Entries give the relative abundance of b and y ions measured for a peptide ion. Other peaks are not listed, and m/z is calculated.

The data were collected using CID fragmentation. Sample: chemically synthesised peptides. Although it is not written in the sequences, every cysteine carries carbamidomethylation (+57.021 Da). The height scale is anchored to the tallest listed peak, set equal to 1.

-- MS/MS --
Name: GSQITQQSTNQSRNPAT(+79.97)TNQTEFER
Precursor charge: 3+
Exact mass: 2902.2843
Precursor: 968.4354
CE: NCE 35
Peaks
304.162 / 0.02 [y2]
341.164 / 0.02 [y5++]
386.203 / 0.06 [b4]
451.230 / 0.19 [y3]
487.251 / 0.06 [b5]
512.738 / 0.03 [y8++]
580.273 / 0.15 [y4]
615.310 / 0.07 [b6]
638.764 / 0.24 [y10++]
681.320 / 0.28 [y5]
687.290 / 0.22 [y11++]
708.845 / 0.08 [b13++]
743.368 / 0.09 [b7]
744.312 / 0.09 [y12++]
765.866 / 0.17 [b14++]
809.379 / 0.31 [y6]
814.393 / 0.03 [b15++]
822.362 / 0.14 [y13++]
830.400 / 0.06 [b8]
849.911 / 0.18 [b16++]
865.878 / 0.26 [y14++]
923.422 / 0.54 [y7]
929.908 / 1.00 [y15++]
931.448 / 0.12 [b9]
940.418 / 0.05 [b17++]
986.929 / 0.08 [y16++]
990.942 / 0.06 [b18++]
1024.469 / 0.32 [y8]
1037.453 / 0.13 [y17++]
1045.491 / 0.04 [b10]
1080.969 / 0.33 [y18++]
1111.993 / 0.07 [b20++]
1144.998 / 0.09 [y19++]
1162.517 / 0.03 [b21++]
1173.549 / 0.06 [b11]
1205.483 / 0.08 [y9]
1209.027 / 0.12 [y20++]
1259.551 / 0.43 [y21++]
1260.582 / 0.43 [b12]
1276.521 / 0.07 [y10]
1300.572 / 0.04 [b23++]
1316.093 / 0.21 [y22++]
1365.094 / 0.06 [b24++]
1373.573 / 0.10 [y11]
1416.683 / 0.07 [b13]
1423.639 / 0.02 [y24++]
1487.616 / 0.06 [y12]
1530.725 / 0.13 [b14]
1698.815 / 0.02 [b16]

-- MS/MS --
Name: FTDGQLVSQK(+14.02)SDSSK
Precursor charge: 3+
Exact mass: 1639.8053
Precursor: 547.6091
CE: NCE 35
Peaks
249.123 / 0.07 [b2]
321.177 / 0.02 [y3]
364.150 / 0.01 [b3]
440.722 / 0.04 [y8++]
490.256 / 0.03 [y9++]
610.828 / 0.02 [y11++]
639.338 / 0.14 [y12++]
660.825 / 0.01 [b12++]
696.852 / 1.00 [y13++]
747.857 / 0.21 [b14++]

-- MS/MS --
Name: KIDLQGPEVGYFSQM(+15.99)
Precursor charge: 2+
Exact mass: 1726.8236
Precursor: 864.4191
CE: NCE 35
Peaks
294.112 / 0.04 [y2]
357.213 / 0.04 [b3]
381.144 / 0.17 [y3]
470.297 / 0.06 [b4]
528.212 / 0.19 [y4]
598.356 / 0.22 [b5]
655.377 / 0.12 [b6]
674.351 / 0.02 [b12++]
691.276 / 0.07 [y5]
717.867 / 0.04 [b13++]
748.297 / 0.57 [y6]
752.430 / 0.01 [b7]
781.896 / 0.22 [b14++]
847.365 / 0.19 [y7]
881.473 / 0.16 [b8]
976.408 / 0.02 [y8]
980.541 / 1.00 [b9]
1037.563 / 0.13 [b10]
1073.461 / 0.19 [y9]
1130.482 / 0.52 [y10]
1200.626 / 0.40 [b11]
1258.541 / 0.11 [y11]
1347.694 / 0.40 [b12]
1371.625 / 0.04 [y12]
1434.726 / 0.14 [b13]
1486.652 / 0.03 [y13]
1562.785 / 0.09 [b14]

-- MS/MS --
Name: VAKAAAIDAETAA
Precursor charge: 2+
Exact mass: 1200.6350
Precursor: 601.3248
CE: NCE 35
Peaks
262.140 / 0.07 [y3]
299.208 / 0.03 [b3]
370.245 / 0.07 [b4]
391.182 / 0.03 [y4]
406.237 / 0.01 [b9++]
441.282 / 0.16 [b5]
462.219 / 0.07 [y5]
512.319 / 0.52 [b6]
516.272 / 0.02 [y11++]
521.282 / 0.28 [b11++]
551.791 / 0.04 [y12++]
556.801 / 0.52 [b12++]
577.246 / 0.43 [y6]
625.403 / 1.00 [b7]
690.330 / 0.13 [y7]
740.430 / 0.13 [b8]
761.368 / 0.12 [y8]
811.467 / 0.11 [b9]
832.405 / 0.03 [y9]
903.442 / 0.03 [y10]
940.510 / 0.24 [b10]
1031.537 / 0.04 [y11]
1041.557 / 0.21 [b11]

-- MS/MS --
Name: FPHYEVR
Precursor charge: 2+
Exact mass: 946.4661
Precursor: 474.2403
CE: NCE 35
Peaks
245.128 / 0.01 [b2]
274.187 / 0.05 [y2]
352.180 / 1.00 [y5++]
400.706 / 0.04 [y6++]
403.230 / 0.01 [y3]
566.293 / 0.04 [y4]
674.293 / 0.03 [b5]
703.352 / 0.04 [y5]

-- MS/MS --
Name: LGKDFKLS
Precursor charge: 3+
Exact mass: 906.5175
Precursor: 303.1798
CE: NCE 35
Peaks
106.050 / 0.02 [y1]
207.621 / 0.02 [b4++]
345.203 / 0.04 [b6++]
347.229 / 0.01 [y3]
369.213 / 0.02 [y6++]
397.724 / 1.00 [y7++]
401.745 / 0.07 [b7++]
494.297 / 0.02 [y4]
609.324 / 0.02 [y5]

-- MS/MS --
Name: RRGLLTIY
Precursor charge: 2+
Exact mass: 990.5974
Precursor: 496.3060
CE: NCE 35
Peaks
182.081 / 0.17 [y1]
242.161 / 0.04 [b4++]
295.165 / 0.15 [y2]
298.703 / 0.10 [b5++]
313.210 / 0.15 [b2]
349.227 / 0.83 [b6++]
370.231 / 0.35 [b3]
396.213 / 0.13 [y3]
405.769 / 1.00 [b7++]
418.255 / 0.08 [y7++]
483.315 / 0.08 [b4]
596.399 / 0.04 [b5]
622.381 / 0.04 [y5]
679.403 / 0.15 [y6]
697.447 / 0.06 [b6]
810.531 / 0.06 [b7]
835.504 / 0.04 [y7]

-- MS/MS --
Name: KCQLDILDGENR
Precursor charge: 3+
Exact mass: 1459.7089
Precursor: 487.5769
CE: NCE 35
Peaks
289.162 / 0.05 [y2]
295.630 / 0.11 [y5++]
323.155 / 0.04 [b5++]
352.172 / 0.25 [y6++]
379.697 / 0.16 [b6++]
408.714 / 0.04 [y7++]
417.191 / 0.02 [b3]
418.204 / 0.07 [y3]
436.239 / 1.00 [b7++]
466.228 / 0.02 [y8++]
475.226 / 0.43 [y4]
493.752 / 0.05 [b8++]
522.770 / 0.09 [y9++]
530.276 / 0.04 [b4]
586.799 / 0.05 [y10++]
590.253 / 0.94 [y5]
643.806 / 0.02 [b11++]
645.302 / 0.19 [b5]
703.337 / 0.13 [y6]
758.387 / 0.59 [b6]
871.471 / 0.06 [b7]

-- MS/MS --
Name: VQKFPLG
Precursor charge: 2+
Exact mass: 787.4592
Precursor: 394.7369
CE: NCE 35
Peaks
189.123 / 0.02 [y2]
228.134 / 0.33 [b2]
286.176 / 0.09 [y3]
300.679 / 0.04 [b5++]
345.203 / 0.15 [y6++]
356.229 / 0.03 [b3]
357.221 / 0.47 [b6++]
433.245 / 0.09 [y4]
503.298 / 0.04 [b4]
561.340 / 1.00 [y5]
600.350 / 0.03 [b5]
689.398 / 0.19 [y6]
713.434 / 0.01 [b6]

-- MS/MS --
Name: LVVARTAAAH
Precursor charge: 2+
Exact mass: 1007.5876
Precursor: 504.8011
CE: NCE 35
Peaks
156.077 / 0.18 [y1]
213.160 / 0.10 [b2]
227.114 / 0.06 [y2]
298.151 / 0.04 [y3]
312.228 / 0.01 [b3]
349.191 / 0.03 [y7++]
369.188 / 0.02 [y4]
383.265 / 0.02 [b4]
398.725 / 0.30 [y8++]
427.266 / 0.07 [b9++]
448.259 / 0.14 [y9++]
470.236 / 0.05 [y5]
539.366 / 0.04 [b5]
626.337 / 0.07 [y6]
640.414 / 0.03 [b6]
697.374 / 0.15 [y7]
711.451 / 0.09 [b7]
782.488 / 0.17 [b8]
796.442 / 0.40 [y8]
853.525 / 1.00 [b9]

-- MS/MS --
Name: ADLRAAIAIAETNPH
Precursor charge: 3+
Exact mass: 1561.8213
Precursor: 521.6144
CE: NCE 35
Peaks
156.077 / 0.03 [y1]
253.130 / 0.06 [y2]
299.669 / 0.02 [b6++]
334.654 / 0.12 [y6++]
356.211 / 0.05 [b7++]
367.172 / 0.16 [y3]
391.196 / 0.14 [y7++]
391.730 / 0.43 [b8++]
426.714 / 0.17 [y8++]
448.272 / 0.71 [b9++]
456.257 / 0.05 [b4]
468.220 / 0.37 [y4]
483.256 / 0.02 [y9++]
483.790 / 1.00 [b10++]
527.294 / 0.01 [b5]
548.311 / 0.25 [b11++]
597.263 / 0.65 [y5]
598.331 / 0.45 [b6]
632.344 / 0.02 [y12++]
655.857 / 0.08 [b13++]
668.300 / 0.55 [y6]
688.886 / 0.02 [y13++]
704.383 / 0.02 [b14++]
711.415 / 0.10 [b7]
781.384 / 0.08 [y7]
782.452 / 0.45 [b8]
852.421 / 0.02 [y8]
895.536 / 0.17 [b9]
966.573 / 0.02 [b10]

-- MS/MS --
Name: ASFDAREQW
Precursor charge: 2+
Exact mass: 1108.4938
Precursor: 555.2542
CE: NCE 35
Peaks
159.076 / 0.02 [b2]
205.097 / 0.32 [y1]
306.145 / 0.02 [b3]
333.156 / 0.05 [y2]
402.685 / 0.03 [y6++]
421.172 / 0.18 [b4]
453.209 / 0.17 [b8++]
462.198 / 0.05 [y3]
476.220 / 1.00 [y7++]
492.209 / 0.06 [b5]
519.736 / 0.13 [y8++]
618.299 / 0.18 [y4]
648.310 / 0.17 [b6]
689.337 / 0.29 [y5]
777.353 / 0.16 [b7]
804.363 / 0.37 [y6]
905.411 / 0.99 [b8]
951.432 / 0.18 [y7]